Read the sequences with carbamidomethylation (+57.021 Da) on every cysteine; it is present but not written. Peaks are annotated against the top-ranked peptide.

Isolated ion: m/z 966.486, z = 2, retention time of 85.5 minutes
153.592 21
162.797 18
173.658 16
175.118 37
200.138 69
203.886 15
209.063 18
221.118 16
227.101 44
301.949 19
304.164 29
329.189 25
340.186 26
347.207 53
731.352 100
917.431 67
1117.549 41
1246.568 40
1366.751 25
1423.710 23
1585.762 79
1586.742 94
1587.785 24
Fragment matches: 175.118 y(1) +R, 304.164 y(2) +E, 731.352 y(7), 917.431 y(8) +W, 1117.549 y(10) +SL, 1246.568 y(11) +E, 1585.762 y(14) +PEL, 200.138 b(2) +AK, 347.207 b(3) +F, 227.101 internal PE, 340.186 internal PEL
Putative peptide: AKFPELESLWPAGMAER [99%]
Molecular formula: C88H134N22O25S; Share of listed intensity explained: 65%; Residues whose order the peaks leave open: A1-K2, P4-L6, S8-L9, P11-A15

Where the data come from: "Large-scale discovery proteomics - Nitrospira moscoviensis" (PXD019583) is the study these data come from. The biological material was derived from Nitrospira moscoviensis. Conditions of this sample: run type: fraction series; strain: M-1; genome: NZ_CP011801.1; material: cells; medium: NOB mineral salts medium with nitrite; setting: membrane bioreactor, steady state; extract: soluble protein fraction, high pH reversed-phase fractionated; fraction: high pH fraction 7. Protease used: trypsin. Acquisition instrument: Q Exactive.